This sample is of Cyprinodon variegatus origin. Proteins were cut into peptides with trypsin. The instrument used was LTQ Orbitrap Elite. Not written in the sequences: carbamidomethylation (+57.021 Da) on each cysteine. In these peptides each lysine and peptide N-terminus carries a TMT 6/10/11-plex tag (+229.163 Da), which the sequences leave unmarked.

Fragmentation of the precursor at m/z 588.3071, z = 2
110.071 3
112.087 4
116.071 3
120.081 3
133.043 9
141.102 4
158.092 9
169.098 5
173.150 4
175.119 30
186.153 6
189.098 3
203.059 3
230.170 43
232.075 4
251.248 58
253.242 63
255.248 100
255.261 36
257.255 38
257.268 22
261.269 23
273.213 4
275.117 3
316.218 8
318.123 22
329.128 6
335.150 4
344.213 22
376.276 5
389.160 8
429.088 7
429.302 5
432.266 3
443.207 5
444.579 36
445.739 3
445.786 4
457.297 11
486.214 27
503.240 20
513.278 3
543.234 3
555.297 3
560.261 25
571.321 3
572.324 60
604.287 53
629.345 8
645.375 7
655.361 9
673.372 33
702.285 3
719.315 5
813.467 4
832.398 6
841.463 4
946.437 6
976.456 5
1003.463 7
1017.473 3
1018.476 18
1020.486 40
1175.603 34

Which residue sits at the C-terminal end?
R, arginine.

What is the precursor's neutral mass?
It is 1174.600 Da, since (m/z − 1.00728) × 2 gives that value.

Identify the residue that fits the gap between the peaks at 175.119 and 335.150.
The gap is 160.031, which matches cysteine (C) with carbamidomethylation, residue mass 160.031.

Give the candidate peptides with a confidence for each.
NLDTPACR
Certainty: very strong, 99%

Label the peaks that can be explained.
112.09	immonium R-NH3
133.04	immonium C(cam)
158.09	y1-NH3
175.12	y1
230.17	tag ion
316.22	a1
318.12	y2-NH3
329.13	internal-PAC
335.15	y2
344.21	b1
389.16	y3-NH3
429.30	a2
457.30	b2
486.21	y4-NH3
503.24	y4
555.30	b3-NH3
572.32	b3
604.29	y5
645.38	a4
655.36	b4-H2O
673.37	b4
702.29	y6-NH3
719.32	y6
813.47	a6
832.40	y7
841.46	b6
1175.60	precursor

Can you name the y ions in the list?
y1, y2, y4, y5, y6 and y7.